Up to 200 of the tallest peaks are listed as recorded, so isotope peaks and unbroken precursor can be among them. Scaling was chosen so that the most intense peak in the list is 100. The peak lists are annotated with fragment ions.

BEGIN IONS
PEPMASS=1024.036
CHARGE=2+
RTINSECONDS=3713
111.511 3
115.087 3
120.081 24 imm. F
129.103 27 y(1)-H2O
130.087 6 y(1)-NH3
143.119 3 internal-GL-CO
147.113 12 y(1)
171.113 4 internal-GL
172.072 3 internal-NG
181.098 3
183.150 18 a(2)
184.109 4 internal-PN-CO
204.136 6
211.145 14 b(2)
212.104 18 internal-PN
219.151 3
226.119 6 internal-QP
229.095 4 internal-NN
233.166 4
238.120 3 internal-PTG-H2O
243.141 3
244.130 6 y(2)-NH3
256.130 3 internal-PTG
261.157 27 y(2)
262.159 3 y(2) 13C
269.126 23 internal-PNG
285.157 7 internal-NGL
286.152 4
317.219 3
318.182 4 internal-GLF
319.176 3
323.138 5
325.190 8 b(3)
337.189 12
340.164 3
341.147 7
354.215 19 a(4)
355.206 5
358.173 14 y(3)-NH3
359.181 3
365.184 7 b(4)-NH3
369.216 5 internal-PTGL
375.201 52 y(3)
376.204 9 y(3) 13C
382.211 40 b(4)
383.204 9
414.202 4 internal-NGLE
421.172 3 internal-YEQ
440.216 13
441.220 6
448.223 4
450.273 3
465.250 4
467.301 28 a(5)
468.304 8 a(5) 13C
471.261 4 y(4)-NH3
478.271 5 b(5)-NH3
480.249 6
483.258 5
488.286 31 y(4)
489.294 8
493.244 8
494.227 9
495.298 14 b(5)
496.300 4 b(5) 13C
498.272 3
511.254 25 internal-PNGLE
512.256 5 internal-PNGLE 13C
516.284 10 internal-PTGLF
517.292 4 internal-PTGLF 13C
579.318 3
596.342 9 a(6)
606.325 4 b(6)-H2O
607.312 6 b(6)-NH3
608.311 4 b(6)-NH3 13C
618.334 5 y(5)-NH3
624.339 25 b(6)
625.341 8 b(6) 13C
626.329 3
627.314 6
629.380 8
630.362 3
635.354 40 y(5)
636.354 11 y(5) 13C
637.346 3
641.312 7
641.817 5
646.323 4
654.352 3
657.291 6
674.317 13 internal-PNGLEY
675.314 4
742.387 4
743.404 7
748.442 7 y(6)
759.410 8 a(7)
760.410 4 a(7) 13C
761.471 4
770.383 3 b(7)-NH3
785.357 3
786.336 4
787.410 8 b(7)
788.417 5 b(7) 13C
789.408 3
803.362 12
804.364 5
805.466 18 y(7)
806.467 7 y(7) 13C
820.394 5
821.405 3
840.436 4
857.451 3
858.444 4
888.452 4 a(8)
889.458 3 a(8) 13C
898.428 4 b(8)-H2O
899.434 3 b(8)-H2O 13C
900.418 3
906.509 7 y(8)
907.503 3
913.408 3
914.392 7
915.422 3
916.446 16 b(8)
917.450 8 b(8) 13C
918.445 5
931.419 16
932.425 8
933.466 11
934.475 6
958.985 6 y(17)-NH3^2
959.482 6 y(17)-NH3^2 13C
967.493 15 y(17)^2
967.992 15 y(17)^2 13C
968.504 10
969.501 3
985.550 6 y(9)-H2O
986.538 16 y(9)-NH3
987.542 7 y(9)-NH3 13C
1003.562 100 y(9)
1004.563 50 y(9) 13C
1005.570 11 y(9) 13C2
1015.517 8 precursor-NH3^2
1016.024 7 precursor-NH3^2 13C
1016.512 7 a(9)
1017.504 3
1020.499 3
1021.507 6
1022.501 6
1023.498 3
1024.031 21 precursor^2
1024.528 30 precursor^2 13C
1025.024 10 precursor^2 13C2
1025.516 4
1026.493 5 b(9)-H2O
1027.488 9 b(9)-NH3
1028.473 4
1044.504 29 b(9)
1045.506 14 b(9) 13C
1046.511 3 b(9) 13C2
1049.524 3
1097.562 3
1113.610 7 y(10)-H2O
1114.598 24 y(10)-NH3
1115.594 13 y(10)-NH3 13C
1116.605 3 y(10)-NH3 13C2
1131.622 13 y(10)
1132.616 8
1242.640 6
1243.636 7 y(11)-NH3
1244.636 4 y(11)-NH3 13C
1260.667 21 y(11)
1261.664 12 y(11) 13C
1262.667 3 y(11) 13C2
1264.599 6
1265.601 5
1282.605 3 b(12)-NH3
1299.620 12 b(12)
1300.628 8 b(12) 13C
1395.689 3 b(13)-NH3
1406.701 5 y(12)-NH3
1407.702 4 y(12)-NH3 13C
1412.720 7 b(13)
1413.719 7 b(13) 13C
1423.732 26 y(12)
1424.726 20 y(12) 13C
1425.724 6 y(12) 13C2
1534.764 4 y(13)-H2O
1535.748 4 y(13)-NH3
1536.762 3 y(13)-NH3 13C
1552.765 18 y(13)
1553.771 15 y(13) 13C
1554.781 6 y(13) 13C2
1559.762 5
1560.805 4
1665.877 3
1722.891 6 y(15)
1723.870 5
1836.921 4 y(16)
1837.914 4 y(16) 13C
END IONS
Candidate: LPNGLEYEQPTGLFINNK (prob. 0.99)
Modified residues: none; Chemical formula: C93H143N23O29; Calculated mass: 2046.0422 Da; Bonds covered: 17 of 17; Protein: Potassium-activated aldehyde dehydrogenase, mitochondrial (ALD4, P46367); Residues: 35-52; Protein's organism: Saccharomyces cerevisiae; Residues the ladder does not order: none

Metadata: Sample from Saccharomyces cerevisiae. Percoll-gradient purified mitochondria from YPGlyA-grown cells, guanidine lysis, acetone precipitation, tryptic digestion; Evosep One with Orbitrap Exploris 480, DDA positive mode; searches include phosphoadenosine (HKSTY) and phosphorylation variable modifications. Sample details: material: mitochondria; genotype: wild type; method: Orbitrap Exploris 480, DDA positive mode. The protease used was trypsin. Fragmentation was done with HCD.